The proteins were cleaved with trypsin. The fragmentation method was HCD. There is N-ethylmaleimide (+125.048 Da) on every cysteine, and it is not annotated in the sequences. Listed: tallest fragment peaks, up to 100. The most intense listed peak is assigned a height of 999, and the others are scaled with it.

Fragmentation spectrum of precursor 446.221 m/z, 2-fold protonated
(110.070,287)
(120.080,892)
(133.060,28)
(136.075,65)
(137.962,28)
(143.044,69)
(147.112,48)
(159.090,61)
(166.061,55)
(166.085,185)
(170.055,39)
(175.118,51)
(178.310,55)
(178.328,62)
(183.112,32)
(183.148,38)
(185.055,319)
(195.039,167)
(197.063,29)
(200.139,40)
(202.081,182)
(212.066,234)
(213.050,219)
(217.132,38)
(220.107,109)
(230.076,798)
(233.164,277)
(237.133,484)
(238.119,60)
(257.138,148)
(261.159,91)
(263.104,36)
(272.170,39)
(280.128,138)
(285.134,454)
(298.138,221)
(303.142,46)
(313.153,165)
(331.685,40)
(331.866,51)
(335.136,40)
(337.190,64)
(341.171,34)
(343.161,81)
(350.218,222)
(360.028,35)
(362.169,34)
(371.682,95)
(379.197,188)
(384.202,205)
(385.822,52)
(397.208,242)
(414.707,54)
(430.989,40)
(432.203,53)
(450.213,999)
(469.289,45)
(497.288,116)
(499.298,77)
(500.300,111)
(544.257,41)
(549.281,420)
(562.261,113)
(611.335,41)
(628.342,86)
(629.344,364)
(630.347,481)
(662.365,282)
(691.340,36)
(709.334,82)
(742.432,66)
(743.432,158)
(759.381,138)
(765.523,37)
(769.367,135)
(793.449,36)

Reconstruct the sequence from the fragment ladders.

The 2+ precursor at m/z 446.221 corresponds to a neutral mass of 890.427 Da.

y ions, from the C-terminus, starting at water plus a proton (19.018):
y1 166.085: +147.067 = F
y2 313.153: +147.068 = F
y3 450.213: +137.060 = H
y4 549.281: +99.068 = V
y5 662.365: +113.084 = L/I
Gap from the last y ion to MH+: 229.07 = maybe D + N; order not shown

b series (read from the N-terminus; start 1.007, a proton):
b2 230.076: +229.069 = maybe D + N; order not shown
b3 343.161: +113.085 = L/I

Partial sequence: <gap 229.069>LVHFF. Mass does not tell L from I, so L stands for either.

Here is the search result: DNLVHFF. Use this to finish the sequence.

229.069 = DN (calculated 229.070)
Whole peptide: calculated 890.429 Da, measured 890.427.

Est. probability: 0.95
Assignments: 110.070 [imm. H] | 120.080 [imm. F] | 166.085 [y1] | 202.081 [a2] | 212.066 [b2-H2O] | 213.050 [b2-NH3] | 230.076 [b2] | 237.133 [internal-VH] | 257.138 [internal-HF-CO] | 285.134 [internal-HF] | 313.153 [y2] | 331.685 [y5++] | 343.161 [b3] | 350.218 [internal-LVH] | 384.202 [internal-VHF] | 432.203 [y3-H2O] | 450.213 [y3] | 497.288 [internal-LVHF] | 549.281 [y4] | 562.261 [b5-NH3] | 662.365 [y5] | 709.334 [b6-NH3] | 759.381 [y6-NH3]